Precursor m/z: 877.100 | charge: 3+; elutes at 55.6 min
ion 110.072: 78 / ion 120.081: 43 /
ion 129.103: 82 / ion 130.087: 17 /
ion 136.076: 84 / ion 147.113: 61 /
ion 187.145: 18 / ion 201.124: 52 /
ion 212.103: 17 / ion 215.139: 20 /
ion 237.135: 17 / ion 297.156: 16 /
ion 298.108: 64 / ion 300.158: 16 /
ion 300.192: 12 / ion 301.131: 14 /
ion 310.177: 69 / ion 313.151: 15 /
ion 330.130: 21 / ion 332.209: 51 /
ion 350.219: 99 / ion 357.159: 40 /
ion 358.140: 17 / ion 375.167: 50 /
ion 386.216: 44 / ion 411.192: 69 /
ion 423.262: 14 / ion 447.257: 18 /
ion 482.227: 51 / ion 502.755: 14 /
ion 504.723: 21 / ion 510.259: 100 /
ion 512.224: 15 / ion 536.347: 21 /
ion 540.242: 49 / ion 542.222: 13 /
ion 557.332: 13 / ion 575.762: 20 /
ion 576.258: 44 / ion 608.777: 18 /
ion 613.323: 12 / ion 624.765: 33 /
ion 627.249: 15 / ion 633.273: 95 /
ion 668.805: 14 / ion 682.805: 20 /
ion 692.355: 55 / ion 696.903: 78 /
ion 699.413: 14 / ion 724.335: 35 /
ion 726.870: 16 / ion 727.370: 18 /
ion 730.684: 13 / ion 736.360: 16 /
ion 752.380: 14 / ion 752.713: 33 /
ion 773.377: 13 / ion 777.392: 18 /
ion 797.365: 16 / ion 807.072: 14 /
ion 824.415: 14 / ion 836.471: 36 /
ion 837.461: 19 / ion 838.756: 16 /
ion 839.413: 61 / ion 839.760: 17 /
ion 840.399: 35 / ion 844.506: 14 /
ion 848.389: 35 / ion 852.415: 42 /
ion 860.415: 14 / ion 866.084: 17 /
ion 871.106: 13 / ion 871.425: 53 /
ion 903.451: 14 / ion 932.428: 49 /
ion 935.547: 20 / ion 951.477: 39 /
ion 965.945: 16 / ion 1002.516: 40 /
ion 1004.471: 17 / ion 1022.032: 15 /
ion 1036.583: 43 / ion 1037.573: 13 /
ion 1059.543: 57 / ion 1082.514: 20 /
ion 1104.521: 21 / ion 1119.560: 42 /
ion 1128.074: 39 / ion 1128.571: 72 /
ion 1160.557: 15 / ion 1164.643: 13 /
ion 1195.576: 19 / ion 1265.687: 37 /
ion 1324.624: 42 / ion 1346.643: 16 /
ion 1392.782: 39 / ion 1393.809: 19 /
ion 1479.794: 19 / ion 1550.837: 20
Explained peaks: y1 +K = 147.113, y2 +Y = 310.177, y3 +L = 423.262, y4 +L = 536.347, y5 +Y = 699.413, y6 +H = 836.471, y7 +V = 935.547, y8 +T = 1036.583, y9 +Q = 1164.643, y10 +T = 1265.687, y12 +DV = 1479.794, y13 +A = 1550.837, y18^2 = 1059.543, y19^2 +H = 1128.074, y19^3 = 752.380, b2 +NP = 212.103, b3 +Y = 375.167, b4 +H = 512.224, b5 +N[+0.9840] = 627.249, b8^2 +LMH = 504.723, b9^2 +A = 540.242, b10^2 +A = 575.762, b11^2 +D = 633.273, b12^2 +V = 682.805, b14^2 +TQ = 797.365, b17^2 +TVH = 965.945, b20^2 +YLL = 1160.557, y1-H2O = 129.103, y1-NH3 = 130.087, y19-NH3^2 = 1119.560, b3-H2O = 357.159, b3-NH3 = 358.140, b11-NH3^2 = 624.765, b13-H2O^2 = 724.335, parent-H2O^3 = 871.106, parent-NH3^3 = 871.425, immonium H = 110.072, immonium Y = 136.076, y19^3 13C = 752.713, y19^2 13C = 1128.571
ID: NPYHN[+0.9840]LMHAADVTQTVHYLLYK
Conf.: 99%
Other possibilities: none close
Mods: deamidation on N5; Elemental formula: C120H177N31O34S; Monoisotopic mass: 2628.2795 Da; Backbone bonds with an ion: 18 of 21; Protein: Dual specificity calcium/calmodulin-dependent 3',5'-cyclic nucleotide phosphodiesterase 1C (PDE1C, Q14123); Precursor neutral mass: 2628.278 Da

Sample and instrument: Source species: Homo sapiens. Proteins were subjected to digestion with trypsin. The data were collected using HCD fragmentation.